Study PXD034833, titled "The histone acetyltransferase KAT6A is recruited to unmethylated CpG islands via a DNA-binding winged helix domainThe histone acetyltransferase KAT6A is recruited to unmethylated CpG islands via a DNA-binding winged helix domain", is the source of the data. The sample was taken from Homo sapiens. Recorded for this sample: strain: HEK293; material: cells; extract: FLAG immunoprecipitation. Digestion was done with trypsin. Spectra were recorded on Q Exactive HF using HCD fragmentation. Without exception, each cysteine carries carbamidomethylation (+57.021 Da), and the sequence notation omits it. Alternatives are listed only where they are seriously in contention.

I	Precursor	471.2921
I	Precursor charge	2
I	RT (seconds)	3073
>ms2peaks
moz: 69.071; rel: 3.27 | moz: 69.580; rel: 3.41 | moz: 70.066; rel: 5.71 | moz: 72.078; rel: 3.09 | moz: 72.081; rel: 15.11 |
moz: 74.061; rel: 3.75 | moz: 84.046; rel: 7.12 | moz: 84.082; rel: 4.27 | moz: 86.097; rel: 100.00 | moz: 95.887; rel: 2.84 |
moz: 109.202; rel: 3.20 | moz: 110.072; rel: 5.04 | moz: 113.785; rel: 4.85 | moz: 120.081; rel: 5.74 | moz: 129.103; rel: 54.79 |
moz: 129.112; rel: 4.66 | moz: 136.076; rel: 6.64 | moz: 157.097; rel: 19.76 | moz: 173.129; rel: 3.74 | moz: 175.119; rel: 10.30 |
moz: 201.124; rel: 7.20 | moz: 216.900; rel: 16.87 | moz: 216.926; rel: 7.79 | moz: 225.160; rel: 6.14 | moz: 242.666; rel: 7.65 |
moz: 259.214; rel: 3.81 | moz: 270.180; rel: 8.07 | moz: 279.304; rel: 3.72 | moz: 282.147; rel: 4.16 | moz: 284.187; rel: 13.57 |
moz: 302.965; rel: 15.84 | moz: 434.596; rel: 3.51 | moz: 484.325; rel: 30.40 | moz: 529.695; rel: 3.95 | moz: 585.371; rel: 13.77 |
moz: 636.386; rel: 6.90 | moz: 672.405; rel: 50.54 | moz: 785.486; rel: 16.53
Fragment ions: 175.119 is y1 +R; 484.325 is y4 +PVI; 242.666 is y4++; 585.371 is y5 +T; 672.405 is y6 +S; 785.486 is y7 +I; 157.097 is b2 +GV; 270.180 is b3 +I; 284.187 is y5-H2O++; 129.103 is a2; 173.129 is IS-CO internal; 201.124 is IS internal; 70.066 is imm(P); 72.081 is imm(V); 74.061 is imm(T); 86.097 is imm(L/I); 129.112 is imm(R)
Candidates:
  GVISTPVIR (firm)
Share of listed intensity explained: 75%; Backbone bonds with an ion: 5 of 8; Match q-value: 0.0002; Protein: Constitutive coactivator of PPAR-gamma-like protein 1 (FAM120A, Q9NZB2); Protein's organism: Homo sapiens; Order not fixed by the main ion series: G1-V2, P6-I8